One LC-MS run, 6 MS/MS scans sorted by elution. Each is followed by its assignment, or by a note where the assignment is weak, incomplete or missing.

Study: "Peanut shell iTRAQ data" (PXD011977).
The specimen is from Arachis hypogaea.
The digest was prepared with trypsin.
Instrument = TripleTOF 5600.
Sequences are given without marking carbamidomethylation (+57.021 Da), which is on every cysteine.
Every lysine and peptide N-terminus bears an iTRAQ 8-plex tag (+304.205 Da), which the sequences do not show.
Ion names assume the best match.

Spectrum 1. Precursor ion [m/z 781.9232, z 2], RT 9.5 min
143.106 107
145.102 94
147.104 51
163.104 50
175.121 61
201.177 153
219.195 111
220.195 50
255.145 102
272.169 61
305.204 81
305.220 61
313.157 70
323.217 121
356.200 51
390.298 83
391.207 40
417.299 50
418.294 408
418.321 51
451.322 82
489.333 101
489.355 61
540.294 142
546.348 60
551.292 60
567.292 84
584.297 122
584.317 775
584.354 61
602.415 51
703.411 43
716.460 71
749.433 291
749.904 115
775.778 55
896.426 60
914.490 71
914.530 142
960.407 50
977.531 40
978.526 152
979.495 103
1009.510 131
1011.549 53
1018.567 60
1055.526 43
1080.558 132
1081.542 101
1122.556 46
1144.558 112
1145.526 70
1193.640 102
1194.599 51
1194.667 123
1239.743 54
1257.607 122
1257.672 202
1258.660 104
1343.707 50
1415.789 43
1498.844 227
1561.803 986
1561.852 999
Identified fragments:
y1 +R	175.121
y2 +P	272.169
y5 +PNT	584.317
y8 +NM[Oxidation]D	960.407
y10 +AI	1144.558
b1 +I	418.294
b2 +A	489.333
b3 +I	602.415
b4 +N	716.460
b6 +M[Oxidation]D	978.526
y2-NH3	255.145
y5-NH3	567.292
y8-CH4SO	896.426
y9-CH4SO	1009.510
b6-CH4SO	914.530
a1	390.298
Matches:
1. IAINM[Oxidation]DPNTPR via the M+1 peak [firm, 99%]

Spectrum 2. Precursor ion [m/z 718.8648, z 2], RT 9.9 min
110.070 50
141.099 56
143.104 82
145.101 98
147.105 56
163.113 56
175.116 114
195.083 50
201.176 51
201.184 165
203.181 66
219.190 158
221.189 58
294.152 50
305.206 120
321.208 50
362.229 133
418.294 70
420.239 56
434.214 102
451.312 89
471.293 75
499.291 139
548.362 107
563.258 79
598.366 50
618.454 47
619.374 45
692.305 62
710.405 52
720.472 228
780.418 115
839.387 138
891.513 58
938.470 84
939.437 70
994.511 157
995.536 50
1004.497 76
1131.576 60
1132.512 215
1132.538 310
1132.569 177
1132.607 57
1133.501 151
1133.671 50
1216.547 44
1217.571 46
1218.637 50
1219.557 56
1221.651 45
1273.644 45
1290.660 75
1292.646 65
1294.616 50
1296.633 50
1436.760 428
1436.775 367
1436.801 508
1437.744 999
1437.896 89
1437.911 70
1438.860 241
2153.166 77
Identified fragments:
y1 +R	175.116
y3 +MQ	434.214
y4 +E	563.258
y5 +E	692.305
y6 +F	839.387
b1 +G	362.229
b2 +H	499.291
b3 +V	598.366
a2	471.293
imm(H)	110.070
Matches:
1. GHVFEEMQR [good, 90%]

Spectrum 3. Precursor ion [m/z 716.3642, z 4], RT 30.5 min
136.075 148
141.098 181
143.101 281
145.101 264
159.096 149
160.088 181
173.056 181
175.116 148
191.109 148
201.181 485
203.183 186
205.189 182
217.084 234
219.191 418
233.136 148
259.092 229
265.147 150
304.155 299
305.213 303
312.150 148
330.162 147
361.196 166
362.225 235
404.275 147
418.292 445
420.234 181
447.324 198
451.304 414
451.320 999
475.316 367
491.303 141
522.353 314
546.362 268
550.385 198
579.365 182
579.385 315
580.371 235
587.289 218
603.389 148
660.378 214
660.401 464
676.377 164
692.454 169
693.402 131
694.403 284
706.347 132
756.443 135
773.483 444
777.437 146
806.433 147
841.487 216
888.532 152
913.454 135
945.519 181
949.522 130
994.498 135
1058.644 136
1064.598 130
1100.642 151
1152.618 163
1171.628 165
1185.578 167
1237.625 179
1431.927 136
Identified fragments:
y1 +K	451.320
y2 +A	522.353
y3 +G	579.385
y4 +D	694.403
y5 +F	841.487
y9	1185.578
b2 +GL	475.316
b3 +A	546.362
b5 +GG	660.401
b6 +L	773.483
b8 +N[Deamidated]G	945.519
a2	447.324
cleaved tag	305.213
Matches:
1. GLAGGLN[Deamidated]GLNSSAM[Oxidation]IDGGDFDGAK [fair, 75%]
2. GLAGGLNGLN[Deamidated]SSAM[Oxidation]IDGGDFDGAK [speculative, 5%]

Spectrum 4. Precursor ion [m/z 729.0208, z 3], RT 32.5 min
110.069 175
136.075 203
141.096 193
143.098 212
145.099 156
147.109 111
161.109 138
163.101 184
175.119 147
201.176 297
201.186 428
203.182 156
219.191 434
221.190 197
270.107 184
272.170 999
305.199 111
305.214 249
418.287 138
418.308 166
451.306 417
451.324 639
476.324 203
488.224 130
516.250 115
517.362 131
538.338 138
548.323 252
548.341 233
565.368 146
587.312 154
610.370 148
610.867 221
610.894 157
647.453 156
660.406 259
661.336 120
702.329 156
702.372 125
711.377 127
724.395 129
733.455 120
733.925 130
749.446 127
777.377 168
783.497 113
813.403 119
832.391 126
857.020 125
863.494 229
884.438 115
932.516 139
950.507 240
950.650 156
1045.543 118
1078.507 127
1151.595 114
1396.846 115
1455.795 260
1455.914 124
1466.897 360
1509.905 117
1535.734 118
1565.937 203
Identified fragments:
y1 +R	175.119
y2 +P	272.170
y5 +SLD	587.312
y6 +N[Deamidated]	702.329
b3 +SGV	548.341
b6 +LSD	863.494
b7 +S	950.507
b7-H2O	932.516
cleaved tag	305.214
Matches:
1. SGVLSDSLCMEN[Deamidated]SLDPR [tentative, 40%]

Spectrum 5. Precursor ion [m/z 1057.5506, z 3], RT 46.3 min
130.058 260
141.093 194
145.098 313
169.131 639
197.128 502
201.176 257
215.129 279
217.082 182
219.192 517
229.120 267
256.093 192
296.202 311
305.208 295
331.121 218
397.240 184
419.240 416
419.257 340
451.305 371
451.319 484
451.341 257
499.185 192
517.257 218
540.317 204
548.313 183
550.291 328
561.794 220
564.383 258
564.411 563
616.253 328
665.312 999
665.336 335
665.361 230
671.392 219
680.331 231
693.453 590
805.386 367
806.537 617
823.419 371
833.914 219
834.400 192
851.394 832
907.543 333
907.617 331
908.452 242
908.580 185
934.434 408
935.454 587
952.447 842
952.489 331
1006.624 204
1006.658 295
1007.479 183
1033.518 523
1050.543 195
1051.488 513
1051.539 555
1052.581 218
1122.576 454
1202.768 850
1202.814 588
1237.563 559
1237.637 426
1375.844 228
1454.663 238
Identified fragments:
y1 +K	451.319
y2 +L	564.411
y3 +E	693.453
y4 +L	806.537
y6 +VT	1006.658
y8 +PV	1202.768
b1 +N	419.257
b2 +M	550.291
b3 +D	665.312
b4 +W	851.394
b5 +T	952.447
b6 +V	1051.539
b7 +A	1122.576
b8 +D	1237.563
b5-H2O	934.434
b6-H2O	1033.518
Matches:
1. NMDWTVADSENVEGDPVVTLELK via the M+1 peak [good, 90%]
2. NMDWTVADSEN[Deamidated]VEGDPVVTLELK [speculative, 10%]

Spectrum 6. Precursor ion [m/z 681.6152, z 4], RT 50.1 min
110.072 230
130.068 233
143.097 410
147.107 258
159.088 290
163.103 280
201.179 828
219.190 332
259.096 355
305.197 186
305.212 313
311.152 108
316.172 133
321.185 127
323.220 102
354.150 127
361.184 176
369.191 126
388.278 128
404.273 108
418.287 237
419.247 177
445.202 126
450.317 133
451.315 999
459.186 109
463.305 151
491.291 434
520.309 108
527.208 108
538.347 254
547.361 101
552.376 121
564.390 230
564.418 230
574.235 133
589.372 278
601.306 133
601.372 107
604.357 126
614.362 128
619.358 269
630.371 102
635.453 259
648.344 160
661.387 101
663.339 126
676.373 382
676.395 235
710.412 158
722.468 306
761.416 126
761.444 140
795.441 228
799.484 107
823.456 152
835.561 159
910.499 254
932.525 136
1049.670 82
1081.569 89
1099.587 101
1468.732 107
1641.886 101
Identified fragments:
y1 +K	451.315
y4 +SAI	722.468
y5 +L	835.561
y5(2+)	418.287
y7 +TI	1049.670
y13	1641.886
b1 +W	491.291
b2 +Q	619.358
b3 +G	676.373
b4 +F	823.456
a1	463.305
a4	795.441
cleaved tag	305.212
Matches:
1. WQGFSGNMDTSGTTILSAIK via the M+1 peak [fair, 80%]
2. WQGFSGN[Deamidated]MDTSGTTILSAIK [speculative, 10%]